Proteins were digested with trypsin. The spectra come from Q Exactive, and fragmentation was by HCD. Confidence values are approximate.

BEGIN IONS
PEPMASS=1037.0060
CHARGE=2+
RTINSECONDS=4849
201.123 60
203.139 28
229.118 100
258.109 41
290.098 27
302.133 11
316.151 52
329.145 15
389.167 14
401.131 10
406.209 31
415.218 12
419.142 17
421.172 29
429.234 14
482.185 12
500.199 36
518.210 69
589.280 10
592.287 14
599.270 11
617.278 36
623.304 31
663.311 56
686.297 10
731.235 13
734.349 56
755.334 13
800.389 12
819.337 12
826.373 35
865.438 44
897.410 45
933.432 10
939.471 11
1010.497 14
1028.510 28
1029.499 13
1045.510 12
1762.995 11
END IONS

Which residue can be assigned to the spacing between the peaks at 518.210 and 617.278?
The spacing of 99.068 matches valine (V), whose residue mass is 99.068.

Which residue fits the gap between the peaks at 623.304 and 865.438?
Here the gap is 242.134, a match for lysine (K) with a diglycine remnant of ubiquitin with its residue mass of 242.138.

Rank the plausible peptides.
VESSDVSDLLYK[+114.0429]YGEAAL (99%)

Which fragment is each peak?
201.123,a2
203.139,y2
229.118,b2
258.109,internal-GEA
290.098,internal-SSD
302.133,internal-SDV
316.151,b3
329.145,internal-GEAA
389.167,internal-SSDV
406.209,internal-YK[+114.0429]
415.218,internal-VSDL
419.142,internal-ESSD
421.172,internal-YGEA
429.234,internal-SDLL
500.199,b5-18
518.210,b5
589.280,a6
599.270,b6-18
617.278,b6
623.304,y6
686.297,b7-18
819.337,b8
865.438,y7
1010.497,y8-18
1028.510,y8
1045.510,b10

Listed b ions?
b2, b3, b5, b6, b8 and b10.